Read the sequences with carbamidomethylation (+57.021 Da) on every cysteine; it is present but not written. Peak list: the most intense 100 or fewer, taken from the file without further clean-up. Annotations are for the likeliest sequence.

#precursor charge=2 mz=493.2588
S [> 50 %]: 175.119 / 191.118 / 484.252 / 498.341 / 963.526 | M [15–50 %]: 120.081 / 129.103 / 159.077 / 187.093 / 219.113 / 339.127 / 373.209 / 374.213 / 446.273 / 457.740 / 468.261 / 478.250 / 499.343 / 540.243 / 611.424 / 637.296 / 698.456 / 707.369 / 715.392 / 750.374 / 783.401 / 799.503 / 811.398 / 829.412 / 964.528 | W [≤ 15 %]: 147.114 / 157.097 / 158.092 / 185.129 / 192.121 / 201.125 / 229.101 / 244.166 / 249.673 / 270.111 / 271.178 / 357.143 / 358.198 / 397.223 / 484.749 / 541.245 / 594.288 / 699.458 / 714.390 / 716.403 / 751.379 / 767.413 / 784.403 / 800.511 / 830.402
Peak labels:
mz,ion
120.081,Imm-F
158.092,y1-NH3
175.119,y1
185.129,internal LA
191.118,a2
192.121,a2 isotope
201.125,internal LS
219.113,b2
446.273,y4
457.740,y8(2+)
484.252,precursor-H2O(2+)
484.749,precursor-H2O(2+) isotope
540.243,b5
541.245,b5 isotope
637.296,y6-NH3
750.374,y7-NH3
751.379,y7-NH3 isotope
783.401,a8
784.403,a8 isotope
811.398,b8
Candidate sequences:
- AFLADALSR plus a sodium ion in place of a proton (+21.982 Da), site not determined (confidence 0.90)
Protein match: Aminotransferase (aspC, Q57C18)

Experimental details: Species sampled: Brucella abortus. Experimental condition: strain: 104-M; material: cells. Digestion of the proteins employed trypsin. Mass spectrometer used: Q Exactive.